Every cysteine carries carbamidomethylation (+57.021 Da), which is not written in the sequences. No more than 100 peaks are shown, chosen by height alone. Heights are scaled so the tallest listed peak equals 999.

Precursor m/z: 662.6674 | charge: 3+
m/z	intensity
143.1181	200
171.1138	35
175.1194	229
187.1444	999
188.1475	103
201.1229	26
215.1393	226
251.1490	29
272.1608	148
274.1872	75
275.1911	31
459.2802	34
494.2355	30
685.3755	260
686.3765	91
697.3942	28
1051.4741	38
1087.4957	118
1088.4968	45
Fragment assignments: 175.1194 is y(1) +R, 459.2802 is y(3) +QR, 685.3755 is y(5) +PE, 215.1393 is b(2) +TL, 272.1608 is b(3) +G, 187.1444 is a(2), 143.1181 is int LG-CO, 171.1138 is int LG, 251.1490 is int HI, 494.2355 is int HIQD, 188.1475 is a(2) M+1, 686.3765 is y(5) M+1
Putative peptide: TLGIEYMHIQDPEQRR - 90%
Elemental formula: C85H136N26O27S; Calculated mass: 1984.9789 Da; Error: +0.7 ppm; Share of listed intensity explained: 87%; Bond coverage: 5 of 15; Order taken from the database: T1-L2, I4-D11, P12-E13, Q14-R15

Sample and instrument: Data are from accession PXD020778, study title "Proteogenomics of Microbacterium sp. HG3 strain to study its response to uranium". The biological material was derived from Microbacterium sp. Proteolysis was carried out with trypsin. Instrument | Q Exactive HF.